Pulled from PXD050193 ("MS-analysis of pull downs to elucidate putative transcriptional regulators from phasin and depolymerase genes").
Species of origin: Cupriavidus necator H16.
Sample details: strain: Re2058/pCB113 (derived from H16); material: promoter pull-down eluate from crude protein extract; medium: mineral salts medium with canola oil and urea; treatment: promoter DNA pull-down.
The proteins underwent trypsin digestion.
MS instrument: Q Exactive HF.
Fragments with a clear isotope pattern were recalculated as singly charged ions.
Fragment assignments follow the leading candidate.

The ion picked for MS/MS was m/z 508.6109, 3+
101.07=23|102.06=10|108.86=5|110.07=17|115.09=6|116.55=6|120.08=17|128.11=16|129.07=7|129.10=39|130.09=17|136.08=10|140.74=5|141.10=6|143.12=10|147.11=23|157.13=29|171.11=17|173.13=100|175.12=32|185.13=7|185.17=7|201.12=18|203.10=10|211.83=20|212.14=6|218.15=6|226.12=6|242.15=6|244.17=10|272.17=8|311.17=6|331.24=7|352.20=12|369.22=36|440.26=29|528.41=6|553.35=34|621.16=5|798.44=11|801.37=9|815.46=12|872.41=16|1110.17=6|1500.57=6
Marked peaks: y1 +R (175.12), y2 +P (272.17), y3 +P (369.22), y4 +A (440.26), y5 +L (553.35), b2 +LG (171.11), b8 (801.37), b9 +A (872.41), y3-NH3 (352.20), a2 (143.12)
Suggested sequence: LGSKDNADAVLAPPR - 0.99
Mods: none | Molecular formula: C65H110N20O22 | Theoretical neutral mass: 1522.8104 Da | Error: +0.3 ppm | Share of listed intensity explained: 29% | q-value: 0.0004 | Neutral mass: 1522.811 Da | Residues the ladder does not order: L1-G2, S3-D8